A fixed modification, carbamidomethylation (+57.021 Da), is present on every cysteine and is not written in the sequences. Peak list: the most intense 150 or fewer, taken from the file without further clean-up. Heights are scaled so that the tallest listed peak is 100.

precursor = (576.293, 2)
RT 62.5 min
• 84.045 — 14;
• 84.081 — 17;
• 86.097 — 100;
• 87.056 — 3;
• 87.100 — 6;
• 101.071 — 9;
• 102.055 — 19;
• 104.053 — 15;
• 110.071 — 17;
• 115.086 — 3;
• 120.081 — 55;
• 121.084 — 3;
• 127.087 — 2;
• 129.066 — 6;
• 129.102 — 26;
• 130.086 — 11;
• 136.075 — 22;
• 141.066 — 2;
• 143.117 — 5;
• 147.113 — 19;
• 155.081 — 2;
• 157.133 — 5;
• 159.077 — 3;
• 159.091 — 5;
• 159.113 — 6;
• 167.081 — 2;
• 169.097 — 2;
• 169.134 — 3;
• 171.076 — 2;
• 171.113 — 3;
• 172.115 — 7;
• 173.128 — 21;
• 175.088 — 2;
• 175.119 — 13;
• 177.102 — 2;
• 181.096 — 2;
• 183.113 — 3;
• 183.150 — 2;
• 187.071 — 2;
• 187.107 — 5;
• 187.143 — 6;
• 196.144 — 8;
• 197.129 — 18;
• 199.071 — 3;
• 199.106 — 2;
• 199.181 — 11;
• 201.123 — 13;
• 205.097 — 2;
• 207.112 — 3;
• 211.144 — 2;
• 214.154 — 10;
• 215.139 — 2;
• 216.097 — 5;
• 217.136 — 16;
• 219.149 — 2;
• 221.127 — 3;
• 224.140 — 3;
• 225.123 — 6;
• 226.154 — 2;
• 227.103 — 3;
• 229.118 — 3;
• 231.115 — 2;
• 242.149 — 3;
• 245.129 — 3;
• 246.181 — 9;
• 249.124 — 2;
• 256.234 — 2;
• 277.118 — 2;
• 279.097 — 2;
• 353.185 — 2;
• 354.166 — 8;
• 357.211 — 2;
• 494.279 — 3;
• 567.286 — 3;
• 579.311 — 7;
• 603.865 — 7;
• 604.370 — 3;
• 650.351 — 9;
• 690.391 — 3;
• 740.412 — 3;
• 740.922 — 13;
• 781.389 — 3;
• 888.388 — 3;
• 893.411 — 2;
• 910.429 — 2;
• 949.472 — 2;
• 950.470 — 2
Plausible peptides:
1. QLEMAGFEVK - 99%
Modifications: none
Chemical formula: C51H82N12O16S
Share of listed intensity explained: 59%
Protein: sphingolipid C(9)-methyltransferase (PANT1444_LOCUS6608, A0A7S0HJ48)
Residues: 388-397
Species: Phaeocystis antarctica
Precursor neutral mass: 1150.571 Da
Order not shown by the fragments: Q1-L2, G6-E8
Peak identities:
- y1, 147.113
- y2, 246.181
- y5, 579.311
- y6, 650.351
- y7, 781.389
- y8, 910.429
- b2, 242.149
- y1-H2O, 129.102
- y1-NH3, 130.086
- y3-H2O, 357.211
- y8-NH3, 893.411
- b2-H2O, 224.140
- b2-NH3, 225.123
- b3-H2O, 353.185
- b3-NH3, 354.166
- b8-H2O, 888.388
- a1, 101.071
- a2, 214.154
- precursor-H2O²⁺, 567.286
- int AG, 129.066
- int GF-CO, 177.102
- int EV-CO, 201.123
- int GF, 205.097
- int EV, 229.118
- int FE-CO, 249.124
- int FE, 277.118
- E-H2O immonium, 84.045
- K-NH3 immonium, 84.081
- L/I immonium, 86.097
- E immonium, 102.055
- M immonium, 104.053
- F immonium, 120.081
- L/I immonium+i, 87.100
- F immonium+i, 121.084

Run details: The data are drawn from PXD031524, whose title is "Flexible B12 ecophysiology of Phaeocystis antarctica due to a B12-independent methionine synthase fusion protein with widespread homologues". Species sampled: Phaeocystis antarctica. The proteins had been digested by trypsin. Measured on Q Exactive.